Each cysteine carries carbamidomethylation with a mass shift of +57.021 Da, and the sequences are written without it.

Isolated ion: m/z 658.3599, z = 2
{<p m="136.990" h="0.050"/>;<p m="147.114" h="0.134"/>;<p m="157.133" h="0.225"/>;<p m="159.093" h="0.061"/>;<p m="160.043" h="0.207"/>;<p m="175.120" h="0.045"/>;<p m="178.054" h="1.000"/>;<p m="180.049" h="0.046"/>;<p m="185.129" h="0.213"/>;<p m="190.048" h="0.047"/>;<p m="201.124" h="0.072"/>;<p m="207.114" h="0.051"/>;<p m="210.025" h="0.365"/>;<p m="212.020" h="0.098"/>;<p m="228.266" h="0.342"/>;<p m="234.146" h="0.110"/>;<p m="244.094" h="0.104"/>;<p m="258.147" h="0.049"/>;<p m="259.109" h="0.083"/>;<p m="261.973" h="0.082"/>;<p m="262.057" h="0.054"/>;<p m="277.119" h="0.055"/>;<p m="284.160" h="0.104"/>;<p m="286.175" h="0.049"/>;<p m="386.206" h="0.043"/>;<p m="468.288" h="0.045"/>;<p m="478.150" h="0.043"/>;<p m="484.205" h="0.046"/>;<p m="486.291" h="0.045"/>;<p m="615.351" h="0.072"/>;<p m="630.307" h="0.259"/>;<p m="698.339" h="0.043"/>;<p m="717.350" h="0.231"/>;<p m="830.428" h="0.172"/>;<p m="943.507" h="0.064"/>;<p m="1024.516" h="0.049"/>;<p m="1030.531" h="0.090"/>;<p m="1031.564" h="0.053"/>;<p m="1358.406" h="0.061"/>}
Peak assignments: 147.114 -> y1 | 630.307 -> y5 | 717.350 -> y6 | 830.428 -> y7 | 943.507 -> y8 | 1030.531 -> y9 | 185.129 -> b2 | 286.175 -> b3 | 486.291 -> b5 | 258.147 -> y2-H2O | 386.206 -> y3-H2O | 468.288 -> b5-H2O | 157.133 -> a2 | 484.205 -> internal-PEQE
Interpretation: ALTSLLSPEQEK 99%
Formula: C57H98N14O21 | Calculated mass: 1314.7031 Da | Precursor error: +1.6 ppm | Explained intensity: 34% | Bonds covered: 7 of 11 | Observed mass: 1314.705 Da | Order not shown by the fragments: A1-L2, P8-E11

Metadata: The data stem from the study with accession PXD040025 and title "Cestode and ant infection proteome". Sample organism: Temnothorax nylanderi. The proteins were cleaved with trypsin. Run on Q Exactive HF, fragmented with HCD.